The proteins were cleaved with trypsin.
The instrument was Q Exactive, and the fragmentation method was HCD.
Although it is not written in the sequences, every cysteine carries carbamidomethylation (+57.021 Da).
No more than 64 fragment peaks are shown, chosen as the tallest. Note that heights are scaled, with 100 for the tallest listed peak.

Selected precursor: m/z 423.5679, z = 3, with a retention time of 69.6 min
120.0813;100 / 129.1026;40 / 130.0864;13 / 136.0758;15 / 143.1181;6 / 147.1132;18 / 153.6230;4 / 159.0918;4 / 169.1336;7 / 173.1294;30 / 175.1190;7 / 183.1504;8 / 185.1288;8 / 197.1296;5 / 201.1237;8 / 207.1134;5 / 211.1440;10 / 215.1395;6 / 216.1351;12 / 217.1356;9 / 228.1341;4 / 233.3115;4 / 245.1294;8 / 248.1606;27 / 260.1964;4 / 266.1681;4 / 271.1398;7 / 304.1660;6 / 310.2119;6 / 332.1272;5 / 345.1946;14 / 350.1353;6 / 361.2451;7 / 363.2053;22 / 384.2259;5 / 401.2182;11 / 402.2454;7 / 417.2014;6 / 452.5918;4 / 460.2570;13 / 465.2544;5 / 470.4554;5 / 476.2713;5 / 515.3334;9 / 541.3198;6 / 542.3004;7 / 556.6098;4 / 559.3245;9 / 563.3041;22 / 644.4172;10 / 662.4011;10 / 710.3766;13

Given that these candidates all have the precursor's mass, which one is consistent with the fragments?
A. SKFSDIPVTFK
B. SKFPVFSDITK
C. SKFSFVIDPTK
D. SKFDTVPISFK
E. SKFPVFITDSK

The answer is B, SKFPVFSDITK.

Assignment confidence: secure, 99%
Fragment assignments:
y(1)	147.11
y(2)	248.16
y(3)	361.25
y(4)	476.27
y(5)	563.30
y(6)	710.38
b(2)	216.14
b(3)	363.21
b(4)	460.26
b(5)	559.32
y(1)-H2O	129.10
y(1)-NH3	130.09
b(3)-H2O	345.19
b(5)-H2O	541.32
b(5)-NH3	542.30
PV-CO internal	169.13
PV internal	197.13
IT internal	215.14
FP-CO internal	217.14
FP internal	245.13
FSD-H2O internal	332.13
FSD internal	350.14
SDIT internal	417.20
Imm-F	120.08